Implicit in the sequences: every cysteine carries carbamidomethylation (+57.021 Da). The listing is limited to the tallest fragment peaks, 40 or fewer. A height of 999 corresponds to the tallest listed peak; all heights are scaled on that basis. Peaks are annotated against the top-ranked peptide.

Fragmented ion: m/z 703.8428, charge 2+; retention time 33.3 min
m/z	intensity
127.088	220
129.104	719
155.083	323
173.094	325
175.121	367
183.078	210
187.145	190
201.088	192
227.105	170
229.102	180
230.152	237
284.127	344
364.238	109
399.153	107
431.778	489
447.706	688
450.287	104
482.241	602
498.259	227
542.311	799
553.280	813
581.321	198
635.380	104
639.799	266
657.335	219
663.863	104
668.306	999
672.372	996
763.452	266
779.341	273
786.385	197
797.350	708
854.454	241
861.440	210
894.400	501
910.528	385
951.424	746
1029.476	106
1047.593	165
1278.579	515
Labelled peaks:
- internal GP-CO, 127.088
- internal GP, 155.083
- y1, 175.121
- internal PE, 227.105
- internal PM, 229.102
- internal GPE, 284.127
- internal GPED, 399.153
- y8(2+), 447.706
- y4, 482.241
- y5, 553.280
- y12(2+), 639.799
- y6, 668.306
- y7-H2O, 779.341
- y7, 797.350
- y8, 894.400
- y9, 951.424
Potential peptides:
1) KPMVGPEDAGSYR, probability 0.90
Modified residues: none; Molecular formula: C60H95N17O20S; Error: +3.6 ppm; Explained intensity: 50%; Organism: Homo sapiens; Neutral mass: 1405.671 Da; Order not shown by the fragments: P2-V4, G10-Y12

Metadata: The analysed material came from Homo sapiens. Note that fragmentation was by HCD.